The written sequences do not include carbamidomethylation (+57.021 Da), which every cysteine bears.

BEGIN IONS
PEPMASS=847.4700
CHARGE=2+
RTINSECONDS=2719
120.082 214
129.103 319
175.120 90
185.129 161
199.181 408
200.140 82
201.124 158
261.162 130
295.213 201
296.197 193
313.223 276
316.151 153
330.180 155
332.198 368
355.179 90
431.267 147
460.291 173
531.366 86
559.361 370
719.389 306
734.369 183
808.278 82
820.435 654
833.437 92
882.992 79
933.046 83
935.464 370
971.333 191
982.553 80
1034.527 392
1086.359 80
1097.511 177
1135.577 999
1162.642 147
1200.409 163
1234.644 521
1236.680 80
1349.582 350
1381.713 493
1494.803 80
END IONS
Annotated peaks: 175.120 y1 | 719.389 y6 | 820.435 y7 | 935.464 y8 | 1034.527 y9 | 1135.577 y10 | 1234.644 y11 | 1381.713 y12 | 1494.803 y13 | 200.140 b2 | 313.223 b3 | 460.291 b4 | 559.361 b5 | 295.213 b3-18 | 296.197 b3-17 | 531.366 a5 | 185.129 internal AI | 201.124 internal VT | 261.162 internal IF | 316.151 internal TVD | 332.198 internal AIF | 431.267 internal AIFV | 120.082 immonium F
Ranking:
* KAIFVTVDTPYLGNR: confident, 99%
Modified residues: none
Chemical formula: C78H124N20O22
Calculated mass: 1692.9199 Da
Explained intensity: 71%
Taxon: Homo sapiens

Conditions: Sampled organism(s): Homo sapiens. These are HCD spectra.